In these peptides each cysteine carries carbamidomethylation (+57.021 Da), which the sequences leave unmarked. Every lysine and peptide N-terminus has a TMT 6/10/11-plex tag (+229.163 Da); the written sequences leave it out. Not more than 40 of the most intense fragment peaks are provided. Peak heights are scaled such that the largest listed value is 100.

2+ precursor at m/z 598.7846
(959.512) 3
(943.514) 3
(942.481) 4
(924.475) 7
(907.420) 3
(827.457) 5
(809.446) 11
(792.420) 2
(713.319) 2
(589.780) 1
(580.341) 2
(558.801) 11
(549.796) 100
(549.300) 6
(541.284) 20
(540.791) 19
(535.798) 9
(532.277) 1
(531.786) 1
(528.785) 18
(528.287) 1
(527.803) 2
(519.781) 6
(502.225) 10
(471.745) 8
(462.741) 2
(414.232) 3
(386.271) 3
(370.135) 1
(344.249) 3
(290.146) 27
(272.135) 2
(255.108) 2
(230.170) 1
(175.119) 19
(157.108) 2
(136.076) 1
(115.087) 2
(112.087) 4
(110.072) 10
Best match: RAAS[Phospho]PDDR
P(correct): 98%
Mods: phosphorylation on S4 | Chemical formula: C42[13C]4H79N15[15N]O19P | Calculated mass: 1195.5550 Da | Error: -0.3 ppm | Intensity explained: 58% | Bonds covered: 4 of 7 | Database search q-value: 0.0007 | Species: Danio rerio | Order taken from the database: A2-S4, P5-D6
Peak identities:
m/z 112.09: imm. R-NH3
m/z 157.11: y1-H2O
m/z 175.12: y1
m/z 230.17: tag ion
m/z 272.14: y2-H2O
m/z 290.15: y2
m/z 386.27: b1
m/z 462.74: b7-H3PO4²⁺
m/z 502.23: y4
m/z 549.80: parent-H3PO4²⁺
m/z 589.78: parent-H2O²⁺
m/z 713.32: y7-H3PO4
m/z 809.45: b6-H3PO4
m/z 907.42: b6
m/z 924.48: b7-H3PO4

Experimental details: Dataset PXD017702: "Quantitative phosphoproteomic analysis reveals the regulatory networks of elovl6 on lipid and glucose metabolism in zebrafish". Sample from Danio rerio. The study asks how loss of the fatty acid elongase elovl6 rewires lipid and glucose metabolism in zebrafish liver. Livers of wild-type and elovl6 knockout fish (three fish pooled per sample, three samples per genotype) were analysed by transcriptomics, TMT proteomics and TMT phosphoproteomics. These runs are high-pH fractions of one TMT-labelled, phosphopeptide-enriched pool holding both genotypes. Experimental condition: material: liver; extract: IMAC phosphopeptide enrichment; tmt mix: wild type and elovl6 knockout livers. The peptides result from digestion with trypsin. Setup: Q Exactive Plus, HCD.